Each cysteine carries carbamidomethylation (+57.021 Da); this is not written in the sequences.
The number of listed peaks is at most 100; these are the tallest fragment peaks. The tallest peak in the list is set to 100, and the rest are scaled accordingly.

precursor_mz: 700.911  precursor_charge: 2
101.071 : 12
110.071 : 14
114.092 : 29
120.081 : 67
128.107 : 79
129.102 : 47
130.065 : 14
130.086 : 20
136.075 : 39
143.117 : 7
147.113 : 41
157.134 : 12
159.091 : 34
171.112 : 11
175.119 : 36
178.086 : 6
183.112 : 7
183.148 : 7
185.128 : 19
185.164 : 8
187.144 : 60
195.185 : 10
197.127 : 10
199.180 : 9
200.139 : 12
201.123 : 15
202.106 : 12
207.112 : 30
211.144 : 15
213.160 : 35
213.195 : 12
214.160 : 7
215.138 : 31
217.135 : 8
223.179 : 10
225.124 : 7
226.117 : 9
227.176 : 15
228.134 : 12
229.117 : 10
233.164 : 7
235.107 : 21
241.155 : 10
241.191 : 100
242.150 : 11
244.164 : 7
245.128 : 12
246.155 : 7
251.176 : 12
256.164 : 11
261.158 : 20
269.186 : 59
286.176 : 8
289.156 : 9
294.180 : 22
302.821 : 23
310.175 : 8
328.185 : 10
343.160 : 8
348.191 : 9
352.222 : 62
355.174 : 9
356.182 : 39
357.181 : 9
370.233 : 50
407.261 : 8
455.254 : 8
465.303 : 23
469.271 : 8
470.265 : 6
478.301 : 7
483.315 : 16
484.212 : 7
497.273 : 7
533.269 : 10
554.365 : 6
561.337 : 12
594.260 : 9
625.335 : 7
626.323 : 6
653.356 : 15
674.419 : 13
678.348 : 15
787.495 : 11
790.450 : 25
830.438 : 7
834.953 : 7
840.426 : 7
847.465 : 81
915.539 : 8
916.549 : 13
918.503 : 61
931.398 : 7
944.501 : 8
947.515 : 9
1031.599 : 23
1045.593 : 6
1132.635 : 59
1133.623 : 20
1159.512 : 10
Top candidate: (+42.01)-IITLAGPTNAIFK
Est. probability: 0.85
PTMs: acetylation on the N-terminus; Elemental formula: C66H109N15O18; Calculated monoisotopic mass: 1399.8075 Da; Explained intensity: 55%; Bond coverage: 9 of 12; Measured neutral mass: 1399.807 Da; Residues the ladder does not order: I1-I2, P7-N9
Peak annotations: 120.081 [Imm-F]; 128.107 [a1]; 129.102 [y1-H2O]; 130.086 [y1-NH3]; 147.113 [y1]; 157.134 [LA-CO internal]; 185.128 [LA internal]; 187.144 [IT-CO internal]; 197.127 [IT-H2O internal]; 215.138 [IT internal]; 226.117 [AGP internal]; 233.164 [IF-CO internal]; 241.191 [a2]; 242.150 [LAG internal]; 251.176 [b2-H2O]; 261.158 [IF internal]; 269.186 [b2]; 286.176 [TLA internal]; 294.180 [y2]; 352.222 [b3-H2O]; 370.233 [b3]; 407.261 [y3]; 465.303 [b4-H2O]; 478.301 [y4]; 483.315 [b4]; 497.273 [PTNAI internal]; 790.450 [y7]; 830.438 [y8-NH3]; 847.465 [y8]; 918.503 [y9]; 1031.599 [y10]; 1132.635 [y11]

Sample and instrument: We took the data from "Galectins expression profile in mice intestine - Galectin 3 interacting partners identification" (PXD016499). The sample is from Mus musculus. Experimental condition: strain: C57BL/6; material: jejunum enterocytes. Proteins were cut into peptides with trypsin. Fragmented using HCD.